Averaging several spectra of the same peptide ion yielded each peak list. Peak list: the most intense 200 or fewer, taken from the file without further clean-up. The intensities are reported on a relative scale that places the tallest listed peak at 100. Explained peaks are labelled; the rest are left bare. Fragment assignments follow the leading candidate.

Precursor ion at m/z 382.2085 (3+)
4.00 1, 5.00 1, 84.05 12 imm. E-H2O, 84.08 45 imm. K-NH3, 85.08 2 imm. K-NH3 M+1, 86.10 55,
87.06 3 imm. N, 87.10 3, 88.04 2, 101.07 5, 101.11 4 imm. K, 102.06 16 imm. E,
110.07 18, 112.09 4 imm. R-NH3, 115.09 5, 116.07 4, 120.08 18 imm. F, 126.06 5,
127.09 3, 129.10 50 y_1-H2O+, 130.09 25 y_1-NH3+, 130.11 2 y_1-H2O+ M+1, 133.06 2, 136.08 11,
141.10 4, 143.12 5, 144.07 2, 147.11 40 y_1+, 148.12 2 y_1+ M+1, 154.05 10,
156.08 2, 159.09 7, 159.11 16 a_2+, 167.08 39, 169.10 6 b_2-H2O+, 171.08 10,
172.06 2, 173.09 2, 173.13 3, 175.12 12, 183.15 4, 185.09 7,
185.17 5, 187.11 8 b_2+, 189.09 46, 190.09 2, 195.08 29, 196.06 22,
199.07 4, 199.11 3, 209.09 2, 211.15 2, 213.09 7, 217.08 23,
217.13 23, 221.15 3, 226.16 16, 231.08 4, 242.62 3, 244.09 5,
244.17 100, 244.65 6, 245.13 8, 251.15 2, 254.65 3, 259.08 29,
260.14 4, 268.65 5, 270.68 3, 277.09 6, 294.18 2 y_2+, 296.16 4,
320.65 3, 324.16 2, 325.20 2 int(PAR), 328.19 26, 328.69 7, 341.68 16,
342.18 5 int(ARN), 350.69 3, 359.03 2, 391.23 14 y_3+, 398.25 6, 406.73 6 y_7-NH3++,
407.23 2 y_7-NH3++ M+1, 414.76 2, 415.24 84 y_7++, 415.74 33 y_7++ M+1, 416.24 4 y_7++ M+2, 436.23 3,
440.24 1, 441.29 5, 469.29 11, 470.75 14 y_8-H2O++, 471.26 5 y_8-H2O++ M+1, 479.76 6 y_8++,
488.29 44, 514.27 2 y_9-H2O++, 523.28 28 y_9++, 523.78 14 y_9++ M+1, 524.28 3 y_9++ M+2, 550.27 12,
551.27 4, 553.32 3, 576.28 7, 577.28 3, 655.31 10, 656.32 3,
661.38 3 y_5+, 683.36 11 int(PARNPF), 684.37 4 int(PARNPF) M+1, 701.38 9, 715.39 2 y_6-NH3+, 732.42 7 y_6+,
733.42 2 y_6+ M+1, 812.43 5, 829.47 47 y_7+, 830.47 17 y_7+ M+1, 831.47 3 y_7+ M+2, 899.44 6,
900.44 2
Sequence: VSEPARNPFK
Posterior probability: 99%
Alternatives: n/a
PTMs: none
Calculated monoisotopic mass: 1143.6037 Da
Backbone bonds with an ion: 8 of 9
Protein's organism: Escherichia coli
Stretches of unproven order: R6-N7

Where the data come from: Origin (species): Escherichia coli. Precursor fragmentation: HCD.